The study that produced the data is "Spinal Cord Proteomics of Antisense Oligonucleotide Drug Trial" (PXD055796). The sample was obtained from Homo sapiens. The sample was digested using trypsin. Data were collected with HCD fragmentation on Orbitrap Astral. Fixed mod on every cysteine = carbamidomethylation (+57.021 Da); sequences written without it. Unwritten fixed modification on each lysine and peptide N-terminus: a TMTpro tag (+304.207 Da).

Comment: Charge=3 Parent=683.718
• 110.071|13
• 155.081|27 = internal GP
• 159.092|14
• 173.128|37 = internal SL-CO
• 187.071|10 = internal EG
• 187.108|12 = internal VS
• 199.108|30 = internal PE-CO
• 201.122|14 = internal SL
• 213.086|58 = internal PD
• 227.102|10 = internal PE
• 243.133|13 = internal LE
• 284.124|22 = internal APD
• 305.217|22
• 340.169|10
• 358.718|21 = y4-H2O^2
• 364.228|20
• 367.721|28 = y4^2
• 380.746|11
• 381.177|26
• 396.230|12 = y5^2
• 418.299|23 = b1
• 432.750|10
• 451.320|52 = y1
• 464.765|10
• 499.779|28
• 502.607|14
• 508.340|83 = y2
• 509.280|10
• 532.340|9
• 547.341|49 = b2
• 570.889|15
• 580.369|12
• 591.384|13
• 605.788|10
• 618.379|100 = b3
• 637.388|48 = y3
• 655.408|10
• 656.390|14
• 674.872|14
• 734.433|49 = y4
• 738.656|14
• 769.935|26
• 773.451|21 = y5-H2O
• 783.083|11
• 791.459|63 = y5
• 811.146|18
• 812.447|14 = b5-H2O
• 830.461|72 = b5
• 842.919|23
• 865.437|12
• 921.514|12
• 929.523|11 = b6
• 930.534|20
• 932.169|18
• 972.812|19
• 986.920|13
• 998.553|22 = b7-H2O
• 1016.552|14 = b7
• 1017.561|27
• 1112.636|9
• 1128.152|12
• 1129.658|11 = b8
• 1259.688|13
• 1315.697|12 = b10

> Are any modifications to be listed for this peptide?
No reportable modification.

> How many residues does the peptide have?
The peptide is 14 residues long.

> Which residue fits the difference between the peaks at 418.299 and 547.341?
Gap 129.042: glutamate (E), residue mass 129.043.

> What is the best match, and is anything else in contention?
IEAPDVSLEGPEGK, 99%